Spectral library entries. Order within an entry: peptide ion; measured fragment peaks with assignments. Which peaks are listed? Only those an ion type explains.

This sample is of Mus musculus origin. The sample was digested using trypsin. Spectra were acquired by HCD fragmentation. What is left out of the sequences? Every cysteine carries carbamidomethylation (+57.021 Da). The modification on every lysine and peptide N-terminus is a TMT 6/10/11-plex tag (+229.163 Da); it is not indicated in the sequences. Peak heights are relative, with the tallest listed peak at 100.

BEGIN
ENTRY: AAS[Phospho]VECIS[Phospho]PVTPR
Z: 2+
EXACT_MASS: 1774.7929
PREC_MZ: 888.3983
Ion m/z,I(rel),assignment
102.056,32,immonium E
112.087,11,immonium R-NH3
175.120,57,y1
230.171,98,cleaved tag
255.145,38,y2-NH3
272.172,100,y2
273.213,18,a1
301.208,37,b1
373.220,20,y3
441.266,35,b3-H3PO4
540.333,13,b4-H3PO4
569.342,81,y5
END
Estimated confidence: 90%

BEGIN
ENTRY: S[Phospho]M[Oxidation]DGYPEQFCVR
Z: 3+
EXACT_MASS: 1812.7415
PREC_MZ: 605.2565
Ion m/z,I(rel),assignment
101.072,7,immonium Q
120.081,8,immonium F
133.044,6,immonium C(cam)
136.076,100,immonium Y
175.120,19,y1
199.108,19,internal PE-CO
227.104,16,internal PE
230.171,10,cleaved tag
274.188,8,y2
355.162,13,internal PEQ
397.170,7,b1
417.192,6,y3-NH3
434.219,8,y3
446.229,10,b2-H3PO4
561.254,6,b3-H3PO4
581.289,16,y4
618.277,15,b4-H3PO4
652.255,11,b4-CH4SO
659.234,5,b3
692.318,7,y5-NH3
709.347,35,y5
716.253,16,b4
820.376,6,y6-H2O
838.390,26,y6
935.443,33,y7
END
Estimated confidence: 99%

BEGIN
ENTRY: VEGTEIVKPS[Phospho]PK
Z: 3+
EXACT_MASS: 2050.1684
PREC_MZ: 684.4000
Ion m/z,I(rel),assignment
230.171,100,cleaved tag
301.244,12,a1
329.239,14,b1
376.276,9,y1
455.319,5,y2-H2O
458.282,12,b2
473.330,49,y2
542.352,7,y3-H3PO4
616.353,6,b4
639.404,23,y4-H3PO4
651.739,75,precursor-H3PO4+++
657.906,51,b8++
740.943,19,b10-H3PO4++
745.394,24,b5
812.989,5,y11-H3PO4++
858.478,17,b6
957.547,15,b7
END
Estimated confidence: 99%

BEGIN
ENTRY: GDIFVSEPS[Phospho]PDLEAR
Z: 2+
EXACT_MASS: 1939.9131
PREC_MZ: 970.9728
Ion m/z,I(rel),assignment
102.056,8,immonium E
158.093,9,y1-NH3
175.119,45,y1
213.088,7,internal PD
230.171,66,cleaved tag
246.157,48,y2
287.192,9,b1
402.220,100,b2
487.309,14,a3
488.284,58,y4
515.304,27,b3
634.378,8,a4
662.373,46,b4
700.363,27,y6
733.447,6,a5
761.439,17,b5
848.472,18,b6
866.444,26,y8-H3PO4
977.517,32,b7
1082.516,7,y10-H3PO4
END
Estimated confidence: 99%